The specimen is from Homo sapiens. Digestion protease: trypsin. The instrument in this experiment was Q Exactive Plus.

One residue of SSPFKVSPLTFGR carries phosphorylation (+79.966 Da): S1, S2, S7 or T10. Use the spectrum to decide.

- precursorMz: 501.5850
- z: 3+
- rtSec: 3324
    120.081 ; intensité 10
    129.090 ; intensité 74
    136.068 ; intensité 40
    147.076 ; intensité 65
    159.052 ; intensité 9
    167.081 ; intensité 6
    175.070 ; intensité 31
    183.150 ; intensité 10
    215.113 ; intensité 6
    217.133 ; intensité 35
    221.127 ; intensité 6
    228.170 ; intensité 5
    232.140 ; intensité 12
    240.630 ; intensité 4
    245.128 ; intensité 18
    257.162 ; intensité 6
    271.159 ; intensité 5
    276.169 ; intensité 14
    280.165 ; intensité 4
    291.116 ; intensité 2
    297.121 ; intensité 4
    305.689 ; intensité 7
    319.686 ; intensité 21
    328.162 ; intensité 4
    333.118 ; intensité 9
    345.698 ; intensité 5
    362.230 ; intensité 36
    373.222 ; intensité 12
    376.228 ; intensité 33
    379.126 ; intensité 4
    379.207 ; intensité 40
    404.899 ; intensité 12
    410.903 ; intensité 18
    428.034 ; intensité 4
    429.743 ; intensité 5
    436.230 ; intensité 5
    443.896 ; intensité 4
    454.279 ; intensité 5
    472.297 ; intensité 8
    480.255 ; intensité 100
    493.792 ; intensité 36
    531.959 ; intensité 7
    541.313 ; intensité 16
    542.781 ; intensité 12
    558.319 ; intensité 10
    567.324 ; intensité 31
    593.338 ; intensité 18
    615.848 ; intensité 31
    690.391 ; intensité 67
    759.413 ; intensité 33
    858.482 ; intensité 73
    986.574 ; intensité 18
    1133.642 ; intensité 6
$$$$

Answer: S7 (SSPFKVS(ph)PLTFGR). y4 at 480.255, y5 at 593.338 and y6 at 690.391 can be matched with the modification on S7, but not with it on T10. It is S7, and not S2, that fits b2 at 175.070 and y9 2+ at 542.781. With the modification on S7 there is a fit to b2 at 175.070 and y9 2+ at 542.781; with it on S1 there is not.

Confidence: 99%
Ion assignments:
480.255,y4
858.482,y8-H3PO4
690.391,y6
147.076,a2
379.207,y3
493.792,y9-H3PO4 2+
217.133,internal PF-CO
759.413,y7-H3PO4
567.324,y10-H3PO4 2+
615.848,y11-H3PO4 2+
175.070,b2
245.128,internal PF
986.574,y9-H3PO4
593.338,y5
276.169,internal FK
232.140,y2
373.222,internal PFK
542.781,y9 2+
120.081,imm F
1133.642,y10-H3PO4
215.113,y2-NH3
429.743,y8-H3PO4 2+
345.698,y6 2+
228.170,internal KV
240.630,y4 2+